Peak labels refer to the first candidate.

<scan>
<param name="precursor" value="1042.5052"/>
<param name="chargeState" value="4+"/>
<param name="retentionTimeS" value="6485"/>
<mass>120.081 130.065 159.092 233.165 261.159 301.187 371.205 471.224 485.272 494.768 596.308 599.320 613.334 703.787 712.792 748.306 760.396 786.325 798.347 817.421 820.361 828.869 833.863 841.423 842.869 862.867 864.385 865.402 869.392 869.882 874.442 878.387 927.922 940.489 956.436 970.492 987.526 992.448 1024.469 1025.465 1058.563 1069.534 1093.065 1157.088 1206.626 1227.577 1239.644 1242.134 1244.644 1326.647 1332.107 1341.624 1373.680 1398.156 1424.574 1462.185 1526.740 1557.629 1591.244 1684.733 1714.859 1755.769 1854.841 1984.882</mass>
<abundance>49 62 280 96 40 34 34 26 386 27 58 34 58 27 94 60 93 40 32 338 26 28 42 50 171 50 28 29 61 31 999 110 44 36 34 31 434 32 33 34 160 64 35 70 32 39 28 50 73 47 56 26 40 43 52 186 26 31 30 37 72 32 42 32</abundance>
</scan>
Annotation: y(3) +GPK 301.19 | y(5) +PS 485.27 | y(6) +Q 613.33 | y(7) +F 760.40 | y(8) +G 817.42 | y(9) +G 874.44 | y(10) +L 987.53 | y(11) +A 1058.56 | y(12) +W 1244.64 | y(13) +E 1373.68 | y(16) +PMI 1714.86 | y(21)(2+) 1157.09 | y(22)(2+) +V 1206.63 | y(23)(2+) +A 1242.13 | b(2) +LF 261.16 | b(7) 869.39 | b(8) +S 956.44 | b(15) 1684.73 | b(15)(2+) 842.87 | b(16) +A 1755.77 | b(16)(2+) 878.39 | b(17) +V 1854.84 | b(17)(2+) 927.92 | b(18)(2+) +E 992.45 | b(26)(2+) 1462.19 | y(6)-17 596.31 | y(10)-17 970.49 | b(15)-18(2+) 833.86 | b(16)-17(2+) 869.88 | b(24)-18(2+) 1332.11 | a(2) 233.17 | QNK internal 371.21 | PMIE internal 471.22 | imm. F 120.08 | imm. W 159.09
Peptide: LFPVC[Carbamidomethyl]HDSDE[Dehydrated]SDTAKAVEVQNKPMIEWALGGFQPSGPK 10% / LFPVC[Carbamidomethyl]HDSD[Dehydrated]ESDTAKAVEVQNKPMIEWALGGFQPSGPK 5% / LFPVC[Carbamidomethyl]HDSDESD[Dehydrated]TAKAVEVQNKPMIEWALGGFQPSGPK 5% / LFPVC[Carbamidomethyl]HDSDES[Dehydrated]DTAKAVEVQNKPMIEWALGGFQPSGPK 5%
Too few site-determining ions to place the modification firmly.
Precursor neutral mass: 4165.992 Da

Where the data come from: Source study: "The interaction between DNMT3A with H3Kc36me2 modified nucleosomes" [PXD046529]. The sample originates from Homo sapiens. Recorded for this sample: material: recombinant DNMT3A1 (1-427) in complex with H3Kc36me2 nucleosomes; treatment: EDC/sulfo-NHS cross-linking; extract: gel bands above DNMT3A1 1-427, tryptic digest. Protein cleavage by trypsin. Spectra were acquired on Orbitrap Fusion Lumos.